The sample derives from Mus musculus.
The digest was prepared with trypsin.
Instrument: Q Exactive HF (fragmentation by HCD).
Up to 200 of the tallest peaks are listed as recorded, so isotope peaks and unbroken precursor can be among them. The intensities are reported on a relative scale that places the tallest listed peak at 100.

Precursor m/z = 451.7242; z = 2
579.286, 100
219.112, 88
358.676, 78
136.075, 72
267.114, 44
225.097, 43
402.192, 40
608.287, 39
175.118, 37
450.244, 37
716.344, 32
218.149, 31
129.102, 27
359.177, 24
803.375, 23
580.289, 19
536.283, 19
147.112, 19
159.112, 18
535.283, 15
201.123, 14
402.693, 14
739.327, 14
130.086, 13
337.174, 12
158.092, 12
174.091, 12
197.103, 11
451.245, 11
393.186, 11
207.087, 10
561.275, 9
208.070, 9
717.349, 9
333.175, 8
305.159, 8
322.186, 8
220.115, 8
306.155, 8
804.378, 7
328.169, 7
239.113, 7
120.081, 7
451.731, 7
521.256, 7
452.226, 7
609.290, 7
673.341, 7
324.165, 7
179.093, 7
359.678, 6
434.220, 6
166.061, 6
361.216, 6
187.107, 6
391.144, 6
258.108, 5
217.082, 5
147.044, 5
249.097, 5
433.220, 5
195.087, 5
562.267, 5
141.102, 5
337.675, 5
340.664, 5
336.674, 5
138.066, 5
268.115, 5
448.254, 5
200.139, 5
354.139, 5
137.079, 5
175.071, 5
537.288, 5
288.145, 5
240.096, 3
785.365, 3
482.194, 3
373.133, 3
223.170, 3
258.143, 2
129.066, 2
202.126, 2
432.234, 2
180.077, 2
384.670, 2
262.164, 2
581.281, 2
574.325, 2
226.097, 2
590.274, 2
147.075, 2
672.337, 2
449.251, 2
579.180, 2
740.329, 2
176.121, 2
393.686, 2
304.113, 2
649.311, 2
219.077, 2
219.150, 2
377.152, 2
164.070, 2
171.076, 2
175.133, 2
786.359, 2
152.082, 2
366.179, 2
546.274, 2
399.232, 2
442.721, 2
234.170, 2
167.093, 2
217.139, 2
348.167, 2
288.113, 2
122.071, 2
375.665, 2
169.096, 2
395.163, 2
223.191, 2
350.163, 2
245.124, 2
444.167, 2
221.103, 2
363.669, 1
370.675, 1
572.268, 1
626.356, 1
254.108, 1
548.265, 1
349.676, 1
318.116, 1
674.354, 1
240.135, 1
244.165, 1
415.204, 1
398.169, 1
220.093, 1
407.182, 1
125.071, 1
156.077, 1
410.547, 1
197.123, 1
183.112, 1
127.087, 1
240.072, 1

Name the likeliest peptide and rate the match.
{"VSHEQFR": "high"}

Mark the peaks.
y1 = 175.12, y2 = 322.19, y4 = 579.29, y5 = 716.34, y5++ = 358.68, y6 = 803.38, y6++ = 402.19, b2 = 187.11, b3 = 324.17, y1-NH3 = 158.09, y2-NH3 = 305.16, y3-H2O = 432.23, y3-NH3 = 433.22, y4-H2O = 561.28, y5-NH3++ = 350.16, y6-H2O = 785.37, y6-H2O++ = 393.19, b2-H2O = 169.10, b3-H2O = 306.16, a2 = 159.11, p-H2O++ = 442.72, internal SHE = 354.14, internal HEQ = 395.16, internal SHEQ = 482.19, immonium F = 120.08, y1 isotope = 176.12, y5++ isotope = 359.18, y5++ 2nd isotope = 359.68, y6-H2O++ isotope = 393.69, y6++ isotope = 402.69, y4 isotope = 580.29, y5 isotope = 717.35, y6 isotope = 804.38

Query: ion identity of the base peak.
Ion: y4. m/z: 579.286. Corresponds to the last 4 residues (EQFR), charge 1+.